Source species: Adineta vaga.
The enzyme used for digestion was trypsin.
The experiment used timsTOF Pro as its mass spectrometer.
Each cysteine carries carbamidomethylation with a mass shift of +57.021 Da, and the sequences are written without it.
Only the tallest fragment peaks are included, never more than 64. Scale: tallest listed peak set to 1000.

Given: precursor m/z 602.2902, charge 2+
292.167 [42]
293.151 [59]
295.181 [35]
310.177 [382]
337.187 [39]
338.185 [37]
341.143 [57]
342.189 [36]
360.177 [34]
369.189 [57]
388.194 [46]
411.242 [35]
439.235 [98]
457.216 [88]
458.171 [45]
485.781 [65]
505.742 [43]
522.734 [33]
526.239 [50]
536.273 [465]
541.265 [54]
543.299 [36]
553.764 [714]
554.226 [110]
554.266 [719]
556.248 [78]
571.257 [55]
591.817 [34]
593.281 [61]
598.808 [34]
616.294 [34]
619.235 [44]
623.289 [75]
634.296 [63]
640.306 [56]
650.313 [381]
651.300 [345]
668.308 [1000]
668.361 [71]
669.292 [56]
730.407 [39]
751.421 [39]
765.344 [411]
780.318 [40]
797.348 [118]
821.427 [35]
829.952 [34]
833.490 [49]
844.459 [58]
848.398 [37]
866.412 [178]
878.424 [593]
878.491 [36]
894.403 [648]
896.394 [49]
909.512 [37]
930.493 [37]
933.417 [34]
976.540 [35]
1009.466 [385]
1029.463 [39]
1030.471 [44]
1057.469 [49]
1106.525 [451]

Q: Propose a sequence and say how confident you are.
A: PPMIDNPEYK
Match confidence: almost certain, 99%

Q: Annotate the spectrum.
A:
310.177 → y2
536.273 → y4
650.313 → y5
765.344 → y6
878.424 → y7
1009.466 → y8
1106.525 → y9
553.764 → y9(2+)
439.235 → b4
554.266 → b5
668.308 → b6
894.403 → b8
1057.469 → b9
292.167 → y2-H2O
293.151 → y2-NH3
411.242 → a4
866.412 → a8
593.281 → prec-H2O(2+)
571.257 → PMIDN internal

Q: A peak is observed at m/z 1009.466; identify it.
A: The peak at m/z 1009.466 is y8: the last 8 residues (MIDNPEYK), charge 1+.

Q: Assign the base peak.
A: The peak at m/z 668.308 is assigned to b6, which represents the first 6 residues (PPMIDN), charge 1+.

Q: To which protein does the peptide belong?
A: Calreticulin (XAT740_LOCUS58979, A0A816GCT8, Adineta ricciae), residues 262 to 271; number of other genes with the same peptide: 1.

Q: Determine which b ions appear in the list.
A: b4, b5, b6, b8 and b9.